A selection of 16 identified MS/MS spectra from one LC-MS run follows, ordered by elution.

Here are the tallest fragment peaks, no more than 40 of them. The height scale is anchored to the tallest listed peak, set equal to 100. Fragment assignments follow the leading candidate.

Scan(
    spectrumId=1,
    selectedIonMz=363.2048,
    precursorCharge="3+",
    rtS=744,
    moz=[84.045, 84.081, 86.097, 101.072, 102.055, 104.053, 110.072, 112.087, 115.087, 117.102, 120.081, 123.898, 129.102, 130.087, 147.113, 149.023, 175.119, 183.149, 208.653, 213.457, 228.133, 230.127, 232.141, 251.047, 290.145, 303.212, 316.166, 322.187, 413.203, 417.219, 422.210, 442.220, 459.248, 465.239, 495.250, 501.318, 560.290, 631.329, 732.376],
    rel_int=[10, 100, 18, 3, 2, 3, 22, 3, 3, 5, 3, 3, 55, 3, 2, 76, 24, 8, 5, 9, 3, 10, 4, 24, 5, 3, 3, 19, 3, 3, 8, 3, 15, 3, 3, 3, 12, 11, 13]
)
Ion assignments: 175.119 y1 +R, 322.187 y2 +F, 459.248 y3 +H, 230.127 y3 2+, 560.290 y4 +T, 631.329 y5 +A, 316.166 y5 2+, 732.376 y6 +T, 442.220 y3-NH3, 422.210 y7-NH3 2+, 84.045 imm Q-NH3, 84.081 imm K-NH3, 101.072 imm Q, 110.072 imm H, 112.087 imm R-NH3, 120.081 imm F
Assignment: KVQTATHFR, 99%
Error: -0.8 ppm | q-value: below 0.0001 | Source protein: vesicle-fusing ATPase (DPMN_176516, A0A9D4E720)

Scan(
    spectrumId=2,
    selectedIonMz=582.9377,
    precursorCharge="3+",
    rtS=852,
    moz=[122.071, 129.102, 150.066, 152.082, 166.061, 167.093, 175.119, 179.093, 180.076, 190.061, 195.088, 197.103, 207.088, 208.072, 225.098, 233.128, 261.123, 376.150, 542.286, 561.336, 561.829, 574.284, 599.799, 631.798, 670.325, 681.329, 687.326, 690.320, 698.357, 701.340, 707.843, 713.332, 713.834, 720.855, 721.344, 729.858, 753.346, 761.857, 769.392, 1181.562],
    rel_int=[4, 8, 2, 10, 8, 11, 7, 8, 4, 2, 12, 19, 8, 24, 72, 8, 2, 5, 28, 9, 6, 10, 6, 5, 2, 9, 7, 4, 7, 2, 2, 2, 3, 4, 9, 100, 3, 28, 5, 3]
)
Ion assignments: 175.119 y1 +R, 574.284 y10 2+, 631.798 y11 2+ +D, 713.332 y12 2+ +Y, 761.857 y13 2+ +P, 225.098 b2 +SH, 698.357 y6-CH4SO, 769.392 y7-CH4SO, 542.286 y10-CH4SO 2+, 599.799 y11-CH4SO 2+, 681.329 y12-CH4SO 2+, 729.858 y13-CH4SO 2+, 753.346 y13-NH3 2+, 207.088 b2-H2O, 197.103 a2, 376.150 internal PYD, 690.320 internal PYDTGR, 713.834 y12 2+ 13C
Assignment: SHPYDTGRAPM(ox)QQSR, 90%
Error: +0.5 ppm | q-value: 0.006 | Source protein: K Homology domain-containing protein (DPMN_083149, A0A9D4BAU4)

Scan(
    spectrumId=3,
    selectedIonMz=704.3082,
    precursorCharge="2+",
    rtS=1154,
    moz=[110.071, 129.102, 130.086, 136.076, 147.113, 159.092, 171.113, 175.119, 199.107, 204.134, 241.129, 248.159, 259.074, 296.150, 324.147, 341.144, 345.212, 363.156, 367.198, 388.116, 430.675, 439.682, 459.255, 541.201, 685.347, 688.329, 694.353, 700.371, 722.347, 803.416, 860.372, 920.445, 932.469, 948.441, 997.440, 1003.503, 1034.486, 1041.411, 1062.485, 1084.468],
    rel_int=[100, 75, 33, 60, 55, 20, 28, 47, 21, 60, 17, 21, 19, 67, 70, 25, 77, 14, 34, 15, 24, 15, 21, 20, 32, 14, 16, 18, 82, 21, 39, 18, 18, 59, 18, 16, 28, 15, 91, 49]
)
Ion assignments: 147.113 y1 +K, 204.134 y2 +G, 367.198 y3 +Y, 688.329 y6 +GTY, 860.372 y8 +GD, 997.440 y9 +H, 1084.468 y10 +S, 324.147 b2 +HW, 439.682 b8 2+, 1041.411 b9 +Y, 129.102 y1-H2O, 130.086 y1-NH3, 430.675 b8-H2O 2+, 296.150 a2, 110.071 imm H, 136.076 imm Y, 159.092 imm W
Assignment: HWSHGDGTYYGK, 99%
Error: +1.1 ppm | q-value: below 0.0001 | Source protein: Uncharacterized protein (DPMN_131114, A0A9D4H414)
Another precursor seems to contribute: TRYATEPENPTK, charge 2, m/z 703.85; its peaks: 248.159 y2, 345.212 y3, 459.255 y4, 685.347 y6, 722.347 b6, 948.441 b8, 1062.485 b9

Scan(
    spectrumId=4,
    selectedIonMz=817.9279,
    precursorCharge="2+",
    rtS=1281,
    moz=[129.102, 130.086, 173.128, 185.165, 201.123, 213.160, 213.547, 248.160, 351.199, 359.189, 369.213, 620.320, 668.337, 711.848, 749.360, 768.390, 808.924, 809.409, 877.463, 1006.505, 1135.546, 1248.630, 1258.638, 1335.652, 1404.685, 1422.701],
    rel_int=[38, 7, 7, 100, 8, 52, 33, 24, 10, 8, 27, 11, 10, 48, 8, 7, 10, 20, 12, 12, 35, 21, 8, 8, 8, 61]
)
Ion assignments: 248.160 y2 +TK, 620.320 y5 +KDE, 749.360 y6 +E, 877.463 y7 +K, 1006.505 y8 +E, 1135.546 y9 +E, 1248.630 y10 +I, 1335.652 y11 +S, 668.337 y11 2+, 1422.701 y12 +S, 711.848 y12 2+, 768.390 y13 2+ +I, 213.160 b2 +VI, 1258.638 b11, 129.102 y1-H2O, 130.086 y1-NH3, 359.189 y3-H2O, 1404.685 y12-H2O, 369.213 b4-H2O, 185.165 a2, 808.924 prec-H2O 2+, 809.409 prec-NH3 2+, 173.128 internal IS-CO, 201.123 internal IS
Assignment: VISSIEEKEKDETK, 99%
Error: +0.1 ppm | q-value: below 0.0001 | Source protein: 14-3-3 domain-containing protein (DPMN_062437, A0A9D4C8W1)

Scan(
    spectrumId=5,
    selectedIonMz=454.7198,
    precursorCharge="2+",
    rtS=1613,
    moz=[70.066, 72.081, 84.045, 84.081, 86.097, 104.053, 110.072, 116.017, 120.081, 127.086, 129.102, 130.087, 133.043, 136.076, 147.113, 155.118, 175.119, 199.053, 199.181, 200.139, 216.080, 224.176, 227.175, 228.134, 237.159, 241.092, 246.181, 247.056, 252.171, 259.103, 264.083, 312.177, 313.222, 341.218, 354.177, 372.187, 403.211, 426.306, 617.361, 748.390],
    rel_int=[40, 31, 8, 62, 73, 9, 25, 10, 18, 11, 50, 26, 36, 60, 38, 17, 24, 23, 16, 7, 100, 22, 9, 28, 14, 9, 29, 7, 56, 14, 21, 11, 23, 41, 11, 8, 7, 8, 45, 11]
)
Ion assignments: 147.113 y1 +K, 246.181 y2 +V, 617.361 y6, 748.390 y7 +M, 129.102 y1-H2O, 130.087 y1-NH3, 133.043 a1, 264.083 a2, 241.092 internal GNS-H2O, 259.103 internal GNS, 372.187 internal GNSI, 72.081 imm V, 84.081 imm K-NH3, 86.097 imm L/I, 104.053 imm M
Assignment: C(cam)MGNSIVK, 99%
Error: -0.6 ppm | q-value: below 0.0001 | Source protein: PDZ domain-containing protein (DPMN_083918, A0A9D3Y9V6)

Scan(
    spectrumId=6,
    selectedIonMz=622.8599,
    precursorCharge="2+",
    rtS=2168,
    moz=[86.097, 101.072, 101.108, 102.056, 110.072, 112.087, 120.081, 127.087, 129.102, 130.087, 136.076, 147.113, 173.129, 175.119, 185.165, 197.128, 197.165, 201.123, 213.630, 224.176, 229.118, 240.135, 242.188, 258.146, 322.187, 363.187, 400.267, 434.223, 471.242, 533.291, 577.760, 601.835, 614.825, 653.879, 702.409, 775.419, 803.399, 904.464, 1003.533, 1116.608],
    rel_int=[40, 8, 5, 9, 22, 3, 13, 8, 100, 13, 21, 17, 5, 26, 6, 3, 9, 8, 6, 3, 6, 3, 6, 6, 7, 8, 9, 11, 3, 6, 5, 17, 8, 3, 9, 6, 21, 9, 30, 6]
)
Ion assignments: 147.113 y1 +K, 363.187 y3 +SE, 434.223 y4 +A, 533.291 y5 +V, 775.419 y7 +EI, 904.464 y8 +E, 1003.533 y9 +V, 1116.608 y10 +I, 242.188 b2 +KI, 129.102 y1-H2O, 130.087 y1-NH3, 258.146 y2-H2O, 224.176 b2-H2O, 101.108 a1, 471.242 internal IVEE, 86.097 imm L/I, 102.056 imm E
Assignment: KIVEEIVASEK, 99%
Error: +2.3 ppm | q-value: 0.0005

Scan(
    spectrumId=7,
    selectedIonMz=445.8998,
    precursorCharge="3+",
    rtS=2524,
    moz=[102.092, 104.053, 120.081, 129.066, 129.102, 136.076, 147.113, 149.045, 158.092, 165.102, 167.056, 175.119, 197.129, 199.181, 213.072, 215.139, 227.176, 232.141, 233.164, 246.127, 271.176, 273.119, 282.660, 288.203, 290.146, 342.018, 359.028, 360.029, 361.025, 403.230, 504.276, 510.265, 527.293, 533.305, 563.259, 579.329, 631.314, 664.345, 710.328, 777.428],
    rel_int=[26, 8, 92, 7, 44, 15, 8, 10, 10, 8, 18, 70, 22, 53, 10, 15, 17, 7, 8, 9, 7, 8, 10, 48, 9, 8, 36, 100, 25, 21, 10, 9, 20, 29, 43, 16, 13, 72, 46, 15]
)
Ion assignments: 175.119 y1 +R, 290.146 y2 +D, 403.230 y3 +L, 563.259 y4 +C(cam), 710.328 y5 +F, 527.293 b5, 158.092 y1-NH3, 273.119 y2-NH3, 510.265 b5-NH3, 120.081 imm F
Assignment: IKGNNVFC(cam)LDR, 99%
Error: +0.8 ppm | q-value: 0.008

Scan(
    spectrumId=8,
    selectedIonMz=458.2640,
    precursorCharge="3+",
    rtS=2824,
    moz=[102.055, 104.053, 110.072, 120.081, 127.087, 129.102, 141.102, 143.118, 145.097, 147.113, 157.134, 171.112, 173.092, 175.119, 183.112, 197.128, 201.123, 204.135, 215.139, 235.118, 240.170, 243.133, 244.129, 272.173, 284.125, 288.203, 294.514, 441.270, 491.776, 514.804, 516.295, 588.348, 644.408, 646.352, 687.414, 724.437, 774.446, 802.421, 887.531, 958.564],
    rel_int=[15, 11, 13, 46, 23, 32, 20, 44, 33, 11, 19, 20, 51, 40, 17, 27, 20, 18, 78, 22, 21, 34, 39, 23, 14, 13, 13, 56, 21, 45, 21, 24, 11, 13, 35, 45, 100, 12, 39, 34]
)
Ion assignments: 147.113 y1 +K, 204.135 y2 +G, 588.348 y5 +IRD, 687.414 y6 +V, 774.446 y7 +S, 887.531 y8 +L, 958.564 y9 +A, 243.133 b2 +IE, 129.102 y1-H2O, 215.139 a2, 244.129 internal TAA, 102.055 imm E
Assignment: IETAALSVIRDGK, 99%
Error: -1.5 ppm | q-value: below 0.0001 | Source protein: isocitrate dehydrogenase (NAD(+)) (DPMN_106364, A0A9D4K4U7)

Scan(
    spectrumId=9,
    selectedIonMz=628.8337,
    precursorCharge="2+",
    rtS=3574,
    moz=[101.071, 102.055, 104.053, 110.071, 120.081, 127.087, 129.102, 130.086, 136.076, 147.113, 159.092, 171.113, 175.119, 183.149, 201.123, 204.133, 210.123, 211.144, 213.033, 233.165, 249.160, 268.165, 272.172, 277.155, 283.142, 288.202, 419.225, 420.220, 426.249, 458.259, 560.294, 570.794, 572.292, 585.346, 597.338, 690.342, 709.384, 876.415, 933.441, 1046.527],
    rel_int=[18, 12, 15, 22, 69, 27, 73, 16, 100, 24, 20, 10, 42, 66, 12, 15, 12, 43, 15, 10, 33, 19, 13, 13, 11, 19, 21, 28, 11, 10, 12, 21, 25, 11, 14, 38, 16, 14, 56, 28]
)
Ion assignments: 147.113 y1 +K, 204.133 y2 +G, 419.225 y4 +SQ, 690.342 y7 +GVD, 876.415 y8 +W, 933.441 y9 +G, 1046.527 y10 +L, 572.292 y11 2+ +P, 211.144 b2 +IP, 129.102 y1-H2O, 130.086 y1-NH3, 183.149 a2, 268.165 internal PLG, 101.071 imm Q, 159.092 imm W
Assignment: IPLGWGVDSQGK, 99%
Error: -2.6 ppm | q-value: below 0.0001

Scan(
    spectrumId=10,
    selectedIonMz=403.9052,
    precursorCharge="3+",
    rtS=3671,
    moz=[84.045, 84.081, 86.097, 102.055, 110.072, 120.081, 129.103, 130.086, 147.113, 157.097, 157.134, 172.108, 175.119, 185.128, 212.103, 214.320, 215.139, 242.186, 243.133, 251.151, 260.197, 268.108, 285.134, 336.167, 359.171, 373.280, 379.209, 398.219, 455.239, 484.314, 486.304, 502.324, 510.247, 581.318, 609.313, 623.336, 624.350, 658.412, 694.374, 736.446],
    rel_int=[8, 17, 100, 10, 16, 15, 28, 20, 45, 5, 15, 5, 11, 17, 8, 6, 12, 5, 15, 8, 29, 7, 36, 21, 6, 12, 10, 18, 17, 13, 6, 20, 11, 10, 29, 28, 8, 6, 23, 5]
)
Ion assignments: 147.113 y1 +K, 260.197 y2 +L, 373.280 y3 +L, 502.324 y4 +E, 658.412 y6 +GV, 285.134 b2 +FH, 398.219 b3 +L, 455.239 b4 +G, 609.313 b6 +PG, 129.103 y1-H2O, 130.086 y1-NH3, 242.186 y2-H2O, 484.314 y4-H2O, 581.318 a6, 157.097 internal GV, 212.103 internal GPG, 215.139 internal EL-CO, 243.133 internal EL, 251.151 internal HL, 84.045 imm E-H2O, 84.081 imm K-NH3, 86.097 imm L/I, 102.055 imm E, 110.072 imm H, 120.081 imm F
Assignment: FHLGPGVELLK, 99%
Error: +1.7 ppm | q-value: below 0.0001 | Source protein: SLIT-ROBO Rho GTPase activating protein (DPMN_005057, A0A9D4MSH6)

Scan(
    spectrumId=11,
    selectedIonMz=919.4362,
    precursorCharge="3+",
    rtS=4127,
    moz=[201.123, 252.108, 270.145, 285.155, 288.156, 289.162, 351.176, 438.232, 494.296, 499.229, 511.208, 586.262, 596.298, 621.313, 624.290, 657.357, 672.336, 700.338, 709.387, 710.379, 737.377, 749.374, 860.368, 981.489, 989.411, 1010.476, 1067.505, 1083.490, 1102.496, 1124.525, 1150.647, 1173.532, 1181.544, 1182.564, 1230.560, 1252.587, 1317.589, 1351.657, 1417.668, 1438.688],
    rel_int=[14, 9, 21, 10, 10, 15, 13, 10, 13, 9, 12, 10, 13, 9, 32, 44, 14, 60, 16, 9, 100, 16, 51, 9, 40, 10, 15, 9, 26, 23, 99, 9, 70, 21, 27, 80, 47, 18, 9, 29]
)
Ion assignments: 289.162 y2 +NR, 700.338 y6, 860.368 y7 +C(cam), 989.411 y8 +E, 1102.496 y9 +L, 1173.532 y10 +A, 1230.560 y11 +G, 1317.589 y12 +S, 252.108 b2 +HN, 351.176 b3 +V, 511.208 b4 +C(cam), 624.290 b5 +L, 737.377 b6 +I, 981.489 b8 +PF, 586.262 y5-NH3, 596.298 a5, 270.145 internal TSV-H2O, 288.156 internal TSV
Assignment: HNVC(cam)LIPFGGGTSVSGALEC(cam)PANENR, 99%
Error: +2.2 ppm | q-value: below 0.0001 | Source protein: Alkylglycerone-phosphate synthase (DPMN_078124, A0A9D4BQ83)

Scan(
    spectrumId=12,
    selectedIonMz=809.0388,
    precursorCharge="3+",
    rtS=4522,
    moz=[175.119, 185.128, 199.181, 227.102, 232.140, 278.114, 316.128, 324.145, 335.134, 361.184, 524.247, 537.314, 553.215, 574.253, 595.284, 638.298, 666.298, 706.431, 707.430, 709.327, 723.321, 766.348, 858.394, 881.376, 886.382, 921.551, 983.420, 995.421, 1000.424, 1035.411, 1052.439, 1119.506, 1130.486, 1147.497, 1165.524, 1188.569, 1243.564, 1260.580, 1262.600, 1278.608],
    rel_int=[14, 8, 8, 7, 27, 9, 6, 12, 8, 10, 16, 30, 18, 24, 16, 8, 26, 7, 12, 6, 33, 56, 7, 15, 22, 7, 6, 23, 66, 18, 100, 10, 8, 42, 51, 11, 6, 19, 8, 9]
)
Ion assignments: 175.119 y1 +R, 232.140 y2 +G, 361.184 y3 +E, 524.247 y4 +Y, 595.284 y5 +A, 709.327 y6 +N, 766.348 y7 +G, 881.376 y8 +D, 995.421 y9 +N, 1052.439 y10 +G, 1165.524 y11 +I, 1278.608 y12 +L, 324.145 b2 +HW, 553.215 b4 +ND, 666.298 b5 +I, 723.321 b6 +G, 886.382 b7 +Y, 1000.424 b8 +N, 1147.497 b9 +F, 574.253 b9 2+, 1260.580 b10 +L, 1035.411 y10-NH3, 1243.564 b10-NH3, 858.394 a7, 1119.506 a9, 278.114 internal YN, 335.134 internal GYN
Assignment: HWNDIGYNFLIGNDGNAYEGR, 99%
Error: +2.6 ppm | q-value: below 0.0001 | Source protein: Peptidoglycan-recognition protein (DPMN_056893, A0A9D4CSJ6)

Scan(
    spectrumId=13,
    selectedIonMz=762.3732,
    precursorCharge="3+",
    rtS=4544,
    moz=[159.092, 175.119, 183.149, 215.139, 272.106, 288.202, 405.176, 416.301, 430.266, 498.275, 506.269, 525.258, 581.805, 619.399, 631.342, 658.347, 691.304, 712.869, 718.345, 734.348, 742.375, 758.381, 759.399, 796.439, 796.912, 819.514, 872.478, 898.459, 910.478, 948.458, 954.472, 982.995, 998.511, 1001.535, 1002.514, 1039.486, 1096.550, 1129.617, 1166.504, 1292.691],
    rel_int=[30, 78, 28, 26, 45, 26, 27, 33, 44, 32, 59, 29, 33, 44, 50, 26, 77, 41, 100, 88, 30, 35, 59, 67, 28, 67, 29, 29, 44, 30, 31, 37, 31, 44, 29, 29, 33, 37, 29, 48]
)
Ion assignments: 430.266 y4, 658.347 y6 +NN, 759.399 y7 +T, 872.478 y8 +I, 1001.535 y9 +E, 1129.617 y10 +K, 1292.691 y11 +Y, 898.459 y15 2+, 998.511 y17 2+ +AE, 742.375 y7-NH3, 954.472 y16-NH3 2+, 272.106 b3-H2O, 405.176 internal EFQ
Assignment: GTMAEFQEVYKEITNNPSVK, 90%
Error: -3.0 ppm | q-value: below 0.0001 | Source protein: Trifunctional enzyme subunit alpha, mitochondrial (DPMN_081024, A0A9D3Y5B5)

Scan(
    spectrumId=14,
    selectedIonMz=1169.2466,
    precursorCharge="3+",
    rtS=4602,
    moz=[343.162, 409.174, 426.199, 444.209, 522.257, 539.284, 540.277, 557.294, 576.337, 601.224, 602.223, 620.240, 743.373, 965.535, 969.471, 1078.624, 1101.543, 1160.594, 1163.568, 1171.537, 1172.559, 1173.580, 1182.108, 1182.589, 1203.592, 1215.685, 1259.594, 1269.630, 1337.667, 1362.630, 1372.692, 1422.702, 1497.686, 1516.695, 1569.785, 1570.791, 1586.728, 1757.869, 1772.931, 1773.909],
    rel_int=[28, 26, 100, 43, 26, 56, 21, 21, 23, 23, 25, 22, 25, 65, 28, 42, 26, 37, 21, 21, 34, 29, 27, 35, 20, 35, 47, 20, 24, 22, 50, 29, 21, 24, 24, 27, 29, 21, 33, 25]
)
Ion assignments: 576.337 y6, 965.535 y9 +FEL, 1078.624 y10 +I, 1215.685 y11 +H, 1772.931 y17, 1337.667 y26 2+, 1422.702 y28 2+ +GI, 969.471 b9, 1171.537 b11 +SD, 1586.728 b16, 1497.686 b15-H2O, 1163.568 prec-NH3 3+, 444.209 internal QSDL
Assignment: FGPTC(cam)VGIHSDGSTVAFGGQSDLHIFELSGTALK, 90%
Error: +5.6 ppm | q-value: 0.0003 | Source protein: Actin-interacting protein 1 (DPMN_067176, A0A9D4BL51)

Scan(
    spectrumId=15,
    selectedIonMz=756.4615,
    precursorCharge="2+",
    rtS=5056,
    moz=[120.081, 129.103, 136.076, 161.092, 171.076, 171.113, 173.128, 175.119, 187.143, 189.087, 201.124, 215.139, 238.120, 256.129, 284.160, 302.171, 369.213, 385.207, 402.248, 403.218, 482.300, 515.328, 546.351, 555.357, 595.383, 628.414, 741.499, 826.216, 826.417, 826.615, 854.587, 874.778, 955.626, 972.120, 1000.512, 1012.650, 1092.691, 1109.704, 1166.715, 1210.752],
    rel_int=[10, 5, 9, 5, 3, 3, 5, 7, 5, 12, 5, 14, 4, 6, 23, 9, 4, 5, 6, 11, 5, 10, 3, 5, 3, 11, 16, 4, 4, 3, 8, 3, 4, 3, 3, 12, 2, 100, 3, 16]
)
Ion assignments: 175.119 y1 +R, 402.248 y4 +VAG, 515.328 y5 +L, 628.414 y6 +I, 741.499 y7 +L, 854.587 y8 +I, 955.626 y9 +T, 1012.650 y10 +G, 1109.704 y11 +P, 555.357 y11 2+, 1210.752 y12 +T, 189.087 b2 +TS, 302.171 b3 +I, 403.218 b4 +T, 546.351 y11-H2O 2+, 171.076 b2-H2O, 284.160 b3-H2O, 385.207 b4-H2O, 161.092 a2, 171.113 internal VA, 173.128 internal SI-CO, 187.143 internal IT-CO, 201.124 internal SI, 215.139 internal IT, 238.120 internal TPG-H2O, 256.129 internal TPG, 369.213 internal ITPG, 482.300 internal PGTIL, 595.383 internal PGTILI
Assignment: TSITPGTILILVAGR, 99%
Error: +0.1 ppm | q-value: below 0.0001 | Source protein: Large ribosomal subunit protein eL6 (DPMN_010615, A0A9D4RZ92)

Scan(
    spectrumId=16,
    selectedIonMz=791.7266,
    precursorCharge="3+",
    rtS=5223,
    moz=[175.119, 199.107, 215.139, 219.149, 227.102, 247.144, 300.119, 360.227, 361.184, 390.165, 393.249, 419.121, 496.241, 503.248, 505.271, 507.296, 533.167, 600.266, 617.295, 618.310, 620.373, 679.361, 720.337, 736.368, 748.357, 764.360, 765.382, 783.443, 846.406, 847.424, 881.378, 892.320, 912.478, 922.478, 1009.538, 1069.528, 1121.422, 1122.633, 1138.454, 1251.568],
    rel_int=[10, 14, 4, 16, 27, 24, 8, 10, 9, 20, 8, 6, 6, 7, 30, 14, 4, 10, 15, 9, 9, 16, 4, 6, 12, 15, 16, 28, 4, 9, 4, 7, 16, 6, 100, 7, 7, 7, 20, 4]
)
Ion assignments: 393.249 y3 +FVK, 507.296 y4 +N, 620.373 y5 +L, 783.443 y6 +Y, 912.478 y7 +E, 1009.538 y8 +P, 505.271 y8 2+, 1122.633 y9 +I, 247.144 b2 +VF, 360.227 b3 +I, 720.337 b6 +MDN, 1138.454 b9 +C(cam)EE, 1121.422 b9-NH3, 219.149 a2, 199.107 internal PE-CO, 227.102 internal PE, 361.184 internal NFV, 390.165 internal PEY, 419.121 internal C(cam)EE, 503.248 internal IPEY, 533.167 internal NC(cam)EE, 617.295 internal PEYLN, 764.360 internal PEYLNF
Assignment: VFIMDNC(cam)EELIPEYLNFVK, 90%
Error: +6.2 ppm | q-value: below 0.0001 | Source protein: Histidine kinase/HSP90-like ATPase domain-containing protein (DPMN_094843, A0A9D4L5F0)

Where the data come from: Origin (species): Dreissena polymorpha. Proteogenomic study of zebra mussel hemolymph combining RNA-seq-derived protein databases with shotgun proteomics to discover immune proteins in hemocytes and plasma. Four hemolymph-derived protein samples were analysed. Proteins were digested with trypsin. Source instrument: Q Exactive.